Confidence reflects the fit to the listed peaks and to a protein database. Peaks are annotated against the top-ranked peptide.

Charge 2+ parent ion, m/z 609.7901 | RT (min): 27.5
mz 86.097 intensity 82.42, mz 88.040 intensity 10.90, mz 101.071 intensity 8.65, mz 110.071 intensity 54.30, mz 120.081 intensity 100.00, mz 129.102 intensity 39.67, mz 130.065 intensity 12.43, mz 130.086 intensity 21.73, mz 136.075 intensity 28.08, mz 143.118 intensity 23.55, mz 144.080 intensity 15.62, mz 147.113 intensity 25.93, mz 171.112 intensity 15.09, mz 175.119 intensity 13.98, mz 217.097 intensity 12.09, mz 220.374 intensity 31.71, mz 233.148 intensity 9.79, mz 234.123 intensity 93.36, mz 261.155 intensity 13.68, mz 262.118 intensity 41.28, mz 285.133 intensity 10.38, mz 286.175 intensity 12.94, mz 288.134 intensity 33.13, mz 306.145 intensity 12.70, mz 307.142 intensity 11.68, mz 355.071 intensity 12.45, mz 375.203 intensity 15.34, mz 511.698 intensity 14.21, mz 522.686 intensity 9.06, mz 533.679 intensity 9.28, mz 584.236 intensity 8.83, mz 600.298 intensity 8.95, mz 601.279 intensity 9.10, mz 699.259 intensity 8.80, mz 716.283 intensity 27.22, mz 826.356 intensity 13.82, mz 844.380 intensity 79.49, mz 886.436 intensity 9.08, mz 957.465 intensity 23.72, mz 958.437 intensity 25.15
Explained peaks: 147.113 is y1 | 261.155 is y2 | 844.380 is y7 | 957.465 is y8 | 262.118 is b2 | 375.203 is b3 | 129.102 is y1-H2O | 130.086 is y1-NH3 | 234.123 is a2 | 601.279 is parent-NH3^2 | 584.236 is internal PYVSD[+21.9819] | 86.097 is immonium L/I | 120.081 is immonium F | 136.075 is immonium Y
Proposed sequence: NFLPYVSDNK plus a sodium ion in place of a proton (+21.982 Da), site not determined
Probability: 0.40
Alternative assignments: other [0.60]

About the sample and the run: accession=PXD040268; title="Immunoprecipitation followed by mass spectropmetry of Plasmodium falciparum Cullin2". The sample is from Plasmodium falciparum 3D7. Experimental condition: material: asexual blood-stage parasites (saponin-isolated); genotype: PfCullin-2-cDDHA knock-in (HA-tagged); treatment: bait PfCullin-2-HA; extract: anti-HA immunoprecipitate. The proteins had been digested by trypsin. MS/MS on Q Exactive HF, fragmentation by HCD.